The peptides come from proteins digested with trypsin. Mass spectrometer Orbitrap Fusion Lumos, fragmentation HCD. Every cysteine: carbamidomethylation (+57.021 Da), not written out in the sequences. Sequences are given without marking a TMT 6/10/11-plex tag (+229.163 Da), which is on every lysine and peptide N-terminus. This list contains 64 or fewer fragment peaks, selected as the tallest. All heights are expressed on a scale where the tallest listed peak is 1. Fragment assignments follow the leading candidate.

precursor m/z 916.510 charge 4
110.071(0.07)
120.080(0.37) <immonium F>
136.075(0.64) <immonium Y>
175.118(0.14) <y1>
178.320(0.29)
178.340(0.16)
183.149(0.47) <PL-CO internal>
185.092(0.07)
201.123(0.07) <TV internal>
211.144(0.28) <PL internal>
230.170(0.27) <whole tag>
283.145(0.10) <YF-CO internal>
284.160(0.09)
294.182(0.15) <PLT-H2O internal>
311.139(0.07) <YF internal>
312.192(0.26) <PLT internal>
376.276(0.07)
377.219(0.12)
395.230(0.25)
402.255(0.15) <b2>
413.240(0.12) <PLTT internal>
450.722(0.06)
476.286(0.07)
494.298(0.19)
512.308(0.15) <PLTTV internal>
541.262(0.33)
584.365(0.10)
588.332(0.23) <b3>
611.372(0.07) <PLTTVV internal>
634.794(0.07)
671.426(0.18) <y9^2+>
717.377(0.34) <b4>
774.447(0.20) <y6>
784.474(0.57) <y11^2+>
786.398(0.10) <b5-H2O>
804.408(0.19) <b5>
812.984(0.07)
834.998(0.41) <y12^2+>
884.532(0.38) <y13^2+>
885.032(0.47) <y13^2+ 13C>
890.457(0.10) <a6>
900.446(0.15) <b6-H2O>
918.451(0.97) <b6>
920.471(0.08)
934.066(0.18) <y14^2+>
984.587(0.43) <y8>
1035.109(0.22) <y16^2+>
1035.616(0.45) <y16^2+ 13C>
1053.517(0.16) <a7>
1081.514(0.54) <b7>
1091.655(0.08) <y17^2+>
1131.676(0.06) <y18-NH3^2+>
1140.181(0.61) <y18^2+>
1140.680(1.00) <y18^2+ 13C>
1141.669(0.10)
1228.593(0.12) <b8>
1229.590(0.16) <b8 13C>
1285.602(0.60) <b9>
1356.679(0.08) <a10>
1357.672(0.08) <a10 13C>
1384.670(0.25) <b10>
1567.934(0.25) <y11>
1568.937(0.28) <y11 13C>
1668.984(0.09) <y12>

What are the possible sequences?
1. ATWESNYFGVPLTTVVTPEKPIPIFIER - 0.99